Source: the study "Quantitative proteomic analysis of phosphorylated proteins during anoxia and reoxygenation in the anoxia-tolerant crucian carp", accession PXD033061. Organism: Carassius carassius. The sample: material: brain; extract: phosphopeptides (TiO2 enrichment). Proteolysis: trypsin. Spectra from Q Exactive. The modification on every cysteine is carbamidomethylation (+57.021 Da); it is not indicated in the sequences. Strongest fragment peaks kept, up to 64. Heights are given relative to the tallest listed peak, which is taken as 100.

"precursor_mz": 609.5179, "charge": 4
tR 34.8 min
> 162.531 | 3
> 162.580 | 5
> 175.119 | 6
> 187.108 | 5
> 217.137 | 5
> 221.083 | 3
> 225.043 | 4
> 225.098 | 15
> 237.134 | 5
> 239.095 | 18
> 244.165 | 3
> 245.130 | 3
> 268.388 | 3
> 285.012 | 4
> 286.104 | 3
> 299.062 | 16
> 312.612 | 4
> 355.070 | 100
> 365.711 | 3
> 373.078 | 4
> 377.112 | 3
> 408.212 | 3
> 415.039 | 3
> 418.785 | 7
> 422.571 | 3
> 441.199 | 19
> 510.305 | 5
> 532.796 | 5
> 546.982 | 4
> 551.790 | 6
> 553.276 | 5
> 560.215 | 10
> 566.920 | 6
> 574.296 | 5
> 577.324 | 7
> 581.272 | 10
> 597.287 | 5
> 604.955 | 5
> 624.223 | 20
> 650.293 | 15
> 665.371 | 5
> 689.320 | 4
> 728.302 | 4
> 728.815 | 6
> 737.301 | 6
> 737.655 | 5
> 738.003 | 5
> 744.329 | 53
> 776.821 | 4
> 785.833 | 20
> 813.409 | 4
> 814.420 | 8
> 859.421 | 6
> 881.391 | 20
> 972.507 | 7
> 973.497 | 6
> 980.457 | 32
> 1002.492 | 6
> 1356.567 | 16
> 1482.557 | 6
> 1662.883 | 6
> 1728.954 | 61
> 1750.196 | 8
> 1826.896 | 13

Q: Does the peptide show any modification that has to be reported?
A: Reportable modification: yes; oxidation on M3.

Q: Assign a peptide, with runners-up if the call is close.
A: SHM[Oxidation]HDLKDVTCDVHYENYR - near certain

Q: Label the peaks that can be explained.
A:
y1: 175.119
y4: 581.272
y5: 744.329
y6: 881.391
y6^2+: 441.199
y7: 980.457
y10: 1356.567
y12^2+: 785.833
y13^3+: 566.920
y17^3+: 737.655
b2: 225.098
b5: 624.223
b5^2+: 312.612
b6: 737.301
b12^2+: 728.302
y12-18^2+: 776.821
int TCD: 377.112

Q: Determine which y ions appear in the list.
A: y1, y4, y5, y6, y7, y10, y12, y13 and y17.